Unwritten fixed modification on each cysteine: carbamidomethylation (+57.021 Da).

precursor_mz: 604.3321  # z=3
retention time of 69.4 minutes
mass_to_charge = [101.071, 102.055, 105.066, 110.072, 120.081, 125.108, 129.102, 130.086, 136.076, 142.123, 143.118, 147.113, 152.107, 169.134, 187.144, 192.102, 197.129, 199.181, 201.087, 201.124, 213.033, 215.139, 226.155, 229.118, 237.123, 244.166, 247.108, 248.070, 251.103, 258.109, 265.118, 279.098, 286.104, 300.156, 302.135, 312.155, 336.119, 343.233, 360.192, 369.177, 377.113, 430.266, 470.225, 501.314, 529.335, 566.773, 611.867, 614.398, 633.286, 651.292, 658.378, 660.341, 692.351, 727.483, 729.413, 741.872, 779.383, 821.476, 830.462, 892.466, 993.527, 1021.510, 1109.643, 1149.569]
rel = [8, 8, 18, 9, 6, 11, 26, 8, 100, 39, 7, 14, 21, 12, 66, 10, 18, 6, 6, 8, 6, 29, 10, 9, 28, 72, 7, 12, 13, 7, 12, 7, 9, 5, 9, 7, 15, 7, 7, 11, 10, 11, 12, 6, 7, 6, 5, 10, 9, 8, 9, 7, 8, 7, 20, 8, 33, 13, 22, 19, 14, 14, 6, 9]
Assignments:
y(1) +K: 147.113
y(4) +TPR: 501.314
y(5) +L: 614.398
y(6) +I: 727.483
y(10): 1109.643
y(11)²⁺ +I: 611.867
b(2) +SC: 248.070
b(3) +E: 377.113
y(1)-H2O: 129.102
y(1)-NH3: 130.086
imm E: 102.055
imm H: 110.072
Assignment: SCEVIIGSTHILTPRK (0.85); or something unlisted (0.15)
PTMs: only the fixed ones; Precursor mass error: -1.5 ppm; Backbone bonds with an ion: 8 of 15; Source protein: Syntaxin-binding protein 3 (Stxbp3, Q60770); Residues: 557-572; Precursor neutral mass: 1809.974 Da; Order taken from the database: S1-C2, V4-I5, G7-H10, T13-R15

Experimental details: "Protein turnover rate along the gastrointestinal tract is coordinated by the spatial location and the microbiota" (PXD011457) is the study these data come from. In terms of species, the sample is from Mus musculus. Experimental condition: fraction: SAX fraction pH 11. For digestion, trypsin was used. For these spectra the fragmentation method was HCD.